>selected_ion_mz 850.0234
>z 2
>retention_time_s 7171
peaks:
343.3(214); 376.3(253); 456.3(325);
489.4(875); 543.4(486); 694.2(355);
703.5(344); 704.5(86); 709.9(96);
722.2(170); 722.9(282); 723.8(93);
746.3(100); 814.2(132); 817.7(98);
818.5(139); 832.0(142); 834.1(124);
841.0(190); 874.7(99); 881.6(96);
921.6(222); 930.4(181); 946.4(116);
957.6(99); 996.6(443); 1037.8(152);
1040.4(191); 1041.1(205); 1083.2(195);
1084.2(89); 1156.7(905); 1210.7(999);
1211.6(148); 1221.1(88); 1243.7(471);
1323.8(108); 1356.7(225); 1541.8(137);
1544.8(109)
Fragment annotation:
376.3: y(1)
489.4: y(2)
703.5: y(4)
818.5: y(5)
946.4: y(6)
1156.7: y(8)
1243.7: y(9)
1356.7: y(10)
343.3: b(1)
456.3: b(2)
543.4: b(3)
881.6: b(6)
996.6: b(7)
1210.7: b(9)
1323.8: b(10)
841.0: precursor-H2O++
704.5: y(4) M+1
1211.6: b(9) M+1
First choice: [TMT6plex]-LLSPLQDVDIK[TMT6plex] - confident
Elemental formula: C72[13C]8H137N15[15N]2O22; Calculated mass: 1698.0333 Da; Cleavages seen: 8 of 10; Protein: Lysine-specific demethylase 5B (KDM5B, Q9UGL1); Protein's organism: Homo sapiens; Observed mass: 1698.032 Da

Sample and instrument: The sample under study is from Homo sapiens. The sample: fraction: 18. Proteins were proteolysed with trypsin. The instrument was Orbitrap Fusion Lumos, and the fragmentation method was CID. MS2 resolution: low (0.5 m/z tolerance).